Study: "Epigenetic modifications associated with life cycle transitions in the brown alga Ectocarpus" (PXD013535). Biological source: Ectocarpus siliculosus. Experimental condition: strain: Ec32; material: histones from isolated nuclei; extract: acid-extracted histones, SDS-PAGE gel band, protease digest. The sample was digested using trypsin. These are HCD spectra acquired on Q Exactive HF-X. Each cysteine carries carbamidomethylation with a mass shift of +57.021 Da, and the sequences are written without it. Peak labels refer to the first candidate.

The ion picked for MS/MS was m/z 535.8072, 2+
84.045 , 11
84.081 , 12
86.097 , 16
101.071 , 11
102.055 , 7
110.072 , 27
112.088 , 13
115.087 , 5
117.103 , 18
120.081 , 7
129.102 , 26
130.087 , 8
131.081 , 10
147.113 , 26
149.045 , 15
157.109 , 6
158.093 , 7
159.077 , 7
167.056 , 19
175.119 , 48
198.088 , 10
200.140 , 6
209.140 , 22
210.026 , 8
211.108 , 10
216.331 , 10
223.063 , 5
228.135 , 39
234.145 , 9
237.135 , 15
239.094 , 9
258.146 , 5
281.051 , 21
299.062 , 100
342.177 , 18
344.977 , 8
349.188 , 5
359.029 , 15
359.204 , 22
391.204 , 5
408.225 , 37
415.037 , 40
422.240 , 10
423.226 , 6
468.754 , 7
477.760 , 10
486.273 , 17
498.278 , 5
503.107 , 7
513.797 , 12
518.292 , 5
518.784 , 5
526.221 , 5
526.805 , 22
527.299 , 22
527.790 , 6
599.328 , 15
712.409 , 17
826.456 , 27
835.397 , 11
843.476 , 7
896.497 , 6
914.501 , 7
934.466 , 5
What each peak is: 84.045 -> Q-NH3 immonium | 86.097 -> L/I immonium | 101.071 -> Q immonium | 112.088 -> R-NH3 immonium | 157.109 -> y1-H2O | 158.093 -> y1-NH3 | 175.119 -> y1 | 200.140 -> a2 | 211.108 -> b2-NH3 | 228.135 -> b2 | 342.177 -> b3 | 359.204 -> y3 | 422.240 -> y7^2 | 477.760 -> y8-NH3^2 | 486.273 -> y8^2 | 498.278 -> y4-NH3 | 526.805 -> prec-H2O^2 | 527.299 -> prec-NH3^2 | 599.328 -> y5-NH3 | 712.409 -> b6 | 826.456 -> y7-NH3 | 843.476 -> y7 | 896.497 -> b8
Call: VQNITRPSR
ID confidence: 0.99
Could also be: none found
Formula: C44H79N17O14
Intensity explained: 38%
Backbone bonds with an ion: 5 of 8
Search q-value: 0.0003
Protein match: GIY-YIG domain-containing protein (Esi_0462_0010, D7G234)